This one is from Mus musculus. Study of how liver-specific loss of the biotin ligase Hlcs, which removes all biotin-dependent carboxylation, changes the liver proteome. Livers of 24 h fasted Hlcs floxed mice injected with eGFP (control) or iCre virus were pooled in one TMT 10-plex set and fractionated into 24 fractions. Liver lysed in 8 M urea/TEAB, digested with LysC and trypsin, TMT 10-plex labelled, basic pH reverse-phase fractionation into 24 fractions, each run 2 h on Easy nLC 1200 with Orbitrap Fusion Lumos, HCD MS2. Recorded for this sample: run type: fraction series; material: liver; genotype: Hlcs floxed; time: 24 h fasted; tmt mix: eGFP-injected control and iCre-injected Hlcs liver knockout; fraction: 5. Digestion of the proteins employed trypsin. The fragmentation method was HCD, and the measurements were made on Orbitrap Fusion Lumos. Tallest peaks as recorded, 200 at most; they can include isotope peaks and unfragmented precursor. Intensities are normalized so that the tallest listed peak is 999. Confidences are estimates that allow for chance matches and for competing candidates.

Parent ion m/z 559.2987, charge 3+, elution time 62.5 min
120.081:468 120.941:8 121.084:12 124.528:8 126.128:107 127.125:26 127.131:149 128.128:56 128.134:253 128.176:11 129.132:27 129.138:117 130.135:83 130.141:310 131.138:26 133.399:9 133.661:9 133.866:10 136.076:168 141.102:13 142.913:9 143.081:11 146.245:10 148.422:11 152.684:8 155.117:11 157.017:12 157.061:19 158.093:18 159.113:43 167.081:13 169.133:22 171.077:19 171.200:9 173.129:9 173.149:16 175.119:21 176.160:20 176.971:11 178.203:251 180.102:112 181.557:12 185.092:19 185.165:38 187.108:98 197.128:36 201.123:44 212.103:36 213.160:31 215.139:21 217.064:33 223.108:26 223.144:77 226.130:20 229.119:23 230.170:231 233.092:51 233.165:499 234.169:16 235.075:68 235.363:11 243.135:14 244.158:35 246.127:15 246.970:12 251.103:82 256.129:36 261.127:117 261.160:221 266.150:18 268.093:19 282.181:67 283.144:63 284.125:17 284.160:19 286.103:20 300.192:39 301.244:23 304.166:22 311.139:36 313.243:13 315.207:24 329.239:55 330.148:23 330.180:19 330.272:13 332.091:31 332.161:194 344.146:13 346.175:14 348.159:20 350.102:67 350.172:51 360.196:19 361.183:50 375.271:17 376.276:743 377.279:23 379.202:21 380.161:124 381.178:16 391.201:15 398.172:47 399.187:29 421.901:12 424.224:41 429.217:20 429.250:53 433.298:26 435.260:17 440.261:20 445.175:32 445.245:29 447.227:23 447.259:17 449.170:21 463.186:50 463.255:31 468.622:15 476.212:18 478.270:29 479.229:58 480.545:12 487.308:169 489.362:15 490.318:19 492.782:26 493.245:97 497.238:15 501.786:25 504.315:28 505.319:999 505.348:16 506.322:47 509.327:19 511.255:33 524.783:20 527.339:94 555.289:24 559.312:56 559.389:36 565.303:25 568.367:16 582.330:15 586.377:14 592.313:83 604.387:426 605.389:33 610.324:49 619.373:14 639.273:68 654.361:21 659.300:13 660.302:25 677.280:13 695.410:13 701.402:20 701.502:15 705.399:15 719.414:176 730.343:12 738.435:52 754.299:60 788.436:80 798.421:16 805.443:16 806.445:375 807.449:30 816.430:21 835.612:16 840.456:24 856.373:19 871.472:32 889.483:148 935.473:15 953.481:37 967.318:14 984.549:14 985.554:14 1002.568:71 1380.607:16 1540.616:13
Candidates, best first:
1. LFYSVLM(+15.99)SDVEK(+229.16) (very strong, 99%)
Modified residues: oxidation on M7 and a TMT 6/10/11-plex tag on K12
Precursor error: +0.1 ppm
Matched intensity: 75%
Bonds covered: 10 of 11
Protein: NADP-dependent malic enzyme (Me1, P06801)
Location: 85-96
Protein's organism: Mus musculus
Peak identities:
120.08	imm(F)
121.08	imm(F) isotope
126.13	reporter ion
127.13	reporter ion
127.13	reporter ion
128.13	reporter ion
128.13	reporter ion
129.13	reporter ion
129.14	reporter ion
130.14	reporter ion
130.14	reporter ion
131.14	reporter ion
136.08	imm(Y)
159.11	int SV-CO
185.17	int VL-CO
187.11	int SV
201.12	int VE-CO
213.16	int VL
217.06	int M(+15.99)S-H2O
223.11	int YS-CO
229.12	int VE
230.17	tag ion
233.09	int YS-H2O
233.17	a2
234.17	a2 isotope
235.08	int M(+15.99)S
244.16	y2-H2O++
251.10	int YS
261.13	int LM(+15.99)
261.16	b2
282.18	int SVL-H2O
283.14	int FY-CO
300.19	int SVL
311.14	int FY
330.15	int LM(+15.99)S-H2O
332.09	int M(+15.99)SD-H2O
332.16	int YSV-H2O
344.15	int DVE
348.16	int LM(+15.99)S
350.10	int M(+15.99)SD
350.17	int YSV
360.20	int VLM(+15.99)
376.28	y1
377.28	y1 isotope
380.16	int FYS-H2O
398.17	int FYS
424.22	b3
447.23	int SVLM(+15.99)
449.17	int M(+15.99)SDV
463.19	int LM(+15.99)SD
463.26	int YSVL
487.31	y2-H2O
493.25	b4-H2O
497.24	int FYSV
505.32	y2
506.32	y2 isotope
511.26	b4
524.78	y7-H2O++
582.33	a5
586.38	y3-H2O
592.31	b5-H2O
604.39	y3
605.39	y3 isotope
610.32	b5
701.40	y4-H2O
705.40	b6-H2O
719.41	y4
788.44	y5-H2O
806.45	y5
807.45	y5 isotope
889.48	y6-CH4SO
935.47	y6-H2O
953.48	y6
1002.57	y7-CH4SO